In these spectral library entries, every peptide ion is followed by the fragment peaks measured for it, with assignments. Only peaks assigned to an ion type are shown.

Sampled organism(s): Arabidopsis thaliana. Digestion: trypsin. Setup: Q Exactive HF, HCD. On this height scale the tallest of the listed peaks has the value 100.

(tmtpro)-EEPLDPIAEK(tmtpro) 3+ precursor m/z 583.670
102.055, 22% (imm(E))
305.214, 24% (intact tag)
326.171, 21% (int. PLD)
434.257, 24% (b1)
451.320, 100% (y1)
535.303, 10% (a2)
562.351, 11% (y2-H2O)
563.300, 74% (b2)
580.362, 48% (y2)
651.399, 60% (y3)
888.463, 60% (b5)
Estimated probability: 99%

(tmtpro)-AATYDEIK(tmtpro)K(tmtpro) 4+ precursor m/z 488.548
102.056, 25% (imm(E))
136.076, 75% (imm(Y))
305.215, 82% (intact tag)
348.257, 12% (a1)
376.252, 68% (b1)
442.315, 24% (y2++)
447.289, 26% (b2)
451.320, 100% (y1)
530.326, 16% (b3-H2O)
548.336, 27% (b3)
563.380, 13% (y4++)
826.426, 9% (b5)
Estimated probability: 99%